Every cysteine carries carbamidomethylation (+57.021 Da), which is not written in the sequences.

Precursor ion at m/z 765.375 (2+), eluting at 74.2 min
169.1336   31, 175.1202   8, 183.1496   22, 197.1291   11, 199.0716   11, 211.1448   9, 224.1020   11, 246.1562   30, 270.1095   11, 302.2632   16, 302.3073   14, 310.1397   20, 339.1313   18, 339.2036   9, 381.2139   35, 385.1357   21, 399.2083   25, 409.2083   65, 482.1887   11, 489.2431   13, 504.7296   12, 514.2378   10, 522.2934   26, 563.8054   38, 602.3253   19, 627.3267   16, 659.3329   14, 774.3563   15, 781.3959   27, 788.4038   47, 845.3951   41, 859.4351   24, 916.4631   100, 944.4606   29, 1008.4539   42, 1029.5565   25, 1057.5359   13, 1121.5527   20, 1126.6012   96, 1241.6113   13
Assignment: [Gln->pyro-Glu]-QTPVLYAM[Oxidation]LDHSR (0.99)
Mods: cyclisation to pyroglutamate on the N-terminus and oxidation on M8
Chemical formula: C67H104N18O21S
Monoisotopic mass: 1528.7344 Da
Cleavages seen: 10 of 12
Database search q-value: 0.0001
Protein: Myelin protein P0 (MPZ, P25189)
Species: Homo sapiens
Measured neutral mass: 1528.735 Da
Ions assigned:
169.1336   31 = n/a, 175.1202   8 = y(1), 183.1496   22 = n/a, 197.1291   11 = n/a, 199.0716   11 = n/a, 211.1448   9 = n/a, 224.1020   11 = n/a, 246.1562   30 = n/a, 270.1095   11 = n/a, 302.2632   16 = n/a, 302.3073   14 = n/a, 310.1397   20 = b(3), 339.1313   18 = n/a, 339.2036   9 = n/a, 381.2139   35 = a(4), 385.1357   21 = n/a, 399.2083   25 = y(3), 409.2083   65 = b(4), 482.1887   11 = n/a, 489.2431   13 = n/a, 504.7296   12 = y(8)++, 514.2378   10 = y(4), 522.2934   26 = b(5), 563.8054   38 = n/a, 602.3253   19 = n/a, 627.3267   16 = y(5), 659.3329   14 = y(11)++, 774.3563   15 = y(6), 781.3959   27 = y(7)-CH4SO, 788.4038   47 = n/a, 845.3951   41 = y(7), 859.4351   24 = n/a, 916.4631   100 = n/a, 944.4606   29 = y(8)-CH4SO, 1008.4539   42 = y(8), 1029.5565   25 = n/a, 1057.5359   13 = y(9)-CH4SO, 1121.5527   20 = y(9), 1126.6012   96 = n/a, 1241.6113   13 = n/a

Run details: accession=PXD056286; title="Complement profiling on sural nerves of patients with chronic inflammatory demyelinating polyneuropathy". Origin (species): Homo sapiens. Sample conditions: material: sural nerve. Digestion of the proteins employed trypsin. Instrument = Q Exactive HF; fragmentation = HCD.